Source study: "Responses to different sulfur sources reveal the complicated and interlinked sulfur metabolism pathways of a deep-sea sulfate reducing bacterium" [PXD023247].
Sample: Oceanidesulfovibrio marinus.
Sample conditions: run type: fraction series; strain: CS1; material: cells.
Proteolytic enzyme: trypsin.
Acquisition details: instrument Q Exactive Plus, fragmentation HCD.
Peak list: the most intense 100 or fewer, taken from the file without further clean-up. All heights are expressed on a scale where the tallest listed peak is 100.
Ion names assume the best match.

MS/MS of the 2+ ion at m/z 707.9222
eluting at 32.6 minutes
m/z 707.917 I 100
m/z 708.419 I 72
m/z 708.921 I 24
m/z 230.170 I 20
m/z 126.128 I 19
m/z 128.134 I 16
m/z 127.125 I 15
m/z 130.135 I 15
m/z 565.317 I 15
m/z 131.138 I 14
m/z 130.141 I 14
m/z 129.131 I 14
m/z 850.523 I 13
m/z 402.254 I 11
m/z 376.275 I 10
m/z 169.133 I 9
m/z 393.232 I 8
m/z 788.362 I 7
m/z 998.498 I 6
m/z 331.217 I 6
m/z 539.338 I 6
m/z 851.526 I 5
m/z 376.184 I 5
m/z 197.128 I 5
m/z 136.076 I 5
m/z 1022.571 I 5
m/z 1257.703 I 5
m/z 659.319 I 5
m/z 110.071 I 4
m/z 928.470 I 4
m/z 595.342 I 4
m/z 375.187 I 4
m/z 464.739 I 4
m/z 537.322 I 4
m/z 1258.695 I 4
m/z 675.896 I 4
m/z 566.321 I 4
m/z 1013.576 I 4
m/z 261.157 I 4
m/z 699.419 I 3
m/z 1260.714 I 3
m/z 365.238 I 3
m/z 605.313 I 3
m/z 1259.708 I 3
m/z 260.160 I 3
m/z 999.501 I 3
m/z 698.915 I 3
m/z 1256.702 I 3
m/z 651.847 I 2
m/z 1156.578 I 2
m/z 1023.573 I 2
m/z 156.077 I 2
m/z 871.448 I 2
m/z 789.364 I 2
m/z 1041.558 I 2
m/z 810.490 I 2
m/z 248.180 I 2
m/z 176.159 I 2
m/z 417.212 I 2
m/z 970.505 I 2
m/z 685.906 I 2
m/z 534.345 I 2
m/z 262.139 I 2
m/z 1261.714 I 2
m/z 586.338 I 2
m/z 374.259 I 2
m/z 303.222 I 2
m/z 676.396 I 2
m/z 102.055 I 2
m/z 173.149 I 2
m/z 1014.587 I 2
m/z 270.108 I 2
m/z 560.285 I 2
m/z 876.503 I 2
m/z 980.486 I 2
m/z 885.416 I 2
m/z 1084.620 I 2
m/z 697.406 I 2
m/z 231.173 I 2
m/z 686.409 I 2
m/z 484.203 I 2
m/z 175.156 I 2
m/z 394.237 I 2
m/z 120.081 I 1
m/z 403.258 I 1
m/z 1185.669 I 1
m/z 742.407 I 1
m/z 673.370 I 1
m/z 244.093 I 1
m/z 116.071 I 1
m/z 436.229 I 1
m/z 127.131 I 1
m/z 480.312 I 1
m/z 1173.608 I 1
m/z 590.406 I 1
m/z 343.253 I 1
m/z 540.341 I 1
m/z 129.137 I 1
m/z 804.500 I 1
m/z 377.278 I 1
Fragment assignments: 376.275 (y1 +K[TMT6plex]) | 539.338 (y2 +Y) | 850.523 (y5 +PTI) | 1013.576 (y6 +Y) | 1084.620 (y7 +A) | 331.217 (b1 +[TMT6plex]-T) | 402.254 (b2 +A) | 565.317 (b3 +Y) | 876.503 (b6 +PTI) | 303.222 (a1) | 374.259 (a2) | 537.322 (a3) | 698.915 (precursor-H2O 2+) | 707.917 (precursor 2+) | 136.076 (immonium Y) | 230.170 (cleaved tag) | 126.128 (reporter) | 127.125 (reporter) | 127.131 (reporter) | 128.134 (reporter) | 129.131 (reporter) | 129.137 (reporter) | 130.135 (reporter) | 130.141 (reporter) | 131.138 (reporter) | 231.173 (cleaved tag M+1) | 377.278 (y1 M+1) | 403.258 (b2 M+1) | 540.341 (y2 M+1) | 566.321 (b3 M+1) | 699.419 (precursor-H2O 2+ M+1) | 708.419 (precursor 2+ M+1) | 708.921 (precursor 2+ M+2) | 851.526 (y5 M+1) | 1014.587 (y6 M+1)
Leading candidate: [TMT6plex]-TAYPTIYK[TMT6plex]
Confidence: 0.99
Elemental formula: C62[13C]8H109N11[15N]2O17; Error: +1.8 ppm; Matched intensity: 70%; Backbone bonds with an ion: 5 of 7; Organism: Oceanidesulfovibrio marinus; Precursor neutral mass: 1413.830 Da; Order taken from the database: P4-I6
Likely also present: [TMT6plex]-YPDIYGTK[TMT6plex] (2+), giving 534.345 (y3) | 605.313 (b3) | 697.406 (y4) | 810.490 (y5) | 1022.571 (y7)